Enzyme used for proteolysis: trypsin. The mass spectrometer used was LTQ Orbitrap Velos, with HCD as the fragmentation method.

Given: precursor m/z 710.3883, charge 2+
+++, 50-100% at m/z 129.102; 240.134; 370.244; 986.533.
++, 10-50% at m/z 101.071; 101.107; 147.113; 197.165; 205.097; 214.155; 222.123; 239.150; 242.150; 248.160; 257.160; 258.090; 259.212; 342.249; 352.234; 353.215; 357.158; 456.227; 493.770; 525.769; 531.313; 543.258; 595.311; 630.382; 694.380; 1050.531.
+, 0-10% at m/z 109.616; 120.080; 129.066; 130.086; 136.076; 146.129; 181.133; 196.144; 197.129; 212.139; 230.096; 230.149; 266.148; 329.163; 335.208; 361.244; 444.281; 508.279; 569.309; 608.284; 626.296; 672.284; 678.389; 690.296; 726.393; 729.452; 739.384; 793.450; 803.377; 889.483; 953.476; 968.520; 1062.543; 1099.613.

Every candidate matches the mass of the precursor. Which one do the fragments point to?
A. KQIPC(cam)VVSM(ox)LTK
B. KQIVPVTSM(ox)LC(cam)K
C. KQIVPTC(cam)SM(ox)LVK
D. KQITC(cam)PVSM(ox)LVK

A, namely KQIPC(cam)VVSM(ox)LTK. Compare the matched b and y ions: 13 for A, 5 for B, 5 for C and 5 for D.

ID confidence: confident, 99%
Assignments: {"immonium Q": 101.07, "a1+": 101.11, "y1-H2O+": 129.10, "y1-NH3+": 130.09, "y1+": 147.11, "internal QI-CO": 214.16, "internal PC(cam)-CO": 230.10, "y2-H2O+": 230.15, "b2-H2O+": 239.15, "b2-NH3+": 240.13, "internal QI": 242.15, "y2+": 248.16, "b2+": 257.16, "internal PC(cam)": 258.09, "a3+": 342.25, "b3-H2O+": 352.23, "b3-NH3+": 353.22, "internal PC(cam)V": 357.16, "y3+": 361.24, "b3+": 370.24, "y4-CH4SO+": 444.28, "internal PC(cam)VV": 456.23, "y9-CH4SO++": 493.77, "y4+": 508.28, "y9++": 525.77, "y5-CH4SO+": 531.31, "internal PC(cam)VVS": 543.26, "y5+": 595.31, "y6-CH4SO+": 630.38, "precursor-CH4SO++": 678.39, "internal PC(cam)VVSM(ox)": 690.30, "y6+": 694.38, "b6+": 726.39, "y7-CH4SO+": 729.45, "y7+": 793.45, "y8-CH4SO+": 889.48, "y8+": 953.48, "y9-CH4SO+": 986.53, "y9+": 1050.53, "y10-CH4SO+": 1099.61}